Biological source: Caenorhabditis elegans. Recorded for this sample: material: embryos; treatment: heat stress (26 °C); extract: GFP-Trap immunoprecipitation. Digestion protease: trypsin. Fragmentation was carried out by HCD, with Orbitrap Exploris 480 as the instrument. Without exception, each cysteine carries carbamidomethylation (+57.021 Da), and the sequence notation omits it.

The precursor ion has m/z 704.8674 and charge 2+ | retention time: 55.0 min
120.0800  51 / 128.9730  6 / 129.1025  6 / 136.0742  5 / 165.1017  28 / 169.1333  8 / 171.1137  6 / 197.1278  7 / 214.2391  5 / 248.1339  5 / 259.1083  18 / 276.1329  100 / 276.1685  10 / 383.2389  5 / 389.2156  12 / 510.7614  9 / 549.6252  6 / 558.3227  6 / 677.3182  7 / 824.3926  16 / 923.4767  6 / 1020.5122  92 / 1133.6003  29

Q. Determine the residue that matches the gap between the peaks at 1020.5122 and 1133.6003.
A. Subtraction gives 113.0881, which matches the residue mass of leucine or isoleucine (L/I) (113.0841).

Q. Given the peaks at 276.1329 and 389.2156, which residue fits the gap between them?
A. The step is 113.0827; leucine or isoleucine (L/I) has residue mass 113.0841 and matches it.

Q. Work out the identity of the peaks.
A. 677.3182 (y_5), 824.3926 (y_6), 1020.5122 (y_8), 510.7614 (y_8++), 1133.6003 (y_9), 276.1329 (b_2), 389.2156 (b_3), 129.1025 (y_1-H2O), 259.1083 (b_2-NH3), 248.1339 (a_2), 169.1333 (PV-CO internal), 197.1278 (PV internal), 120.0800 (F immonium)

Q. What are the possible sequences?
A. FQLPVFEQCLK - confident, 99%

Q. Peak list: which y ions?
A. y5, y6, y8 and y9.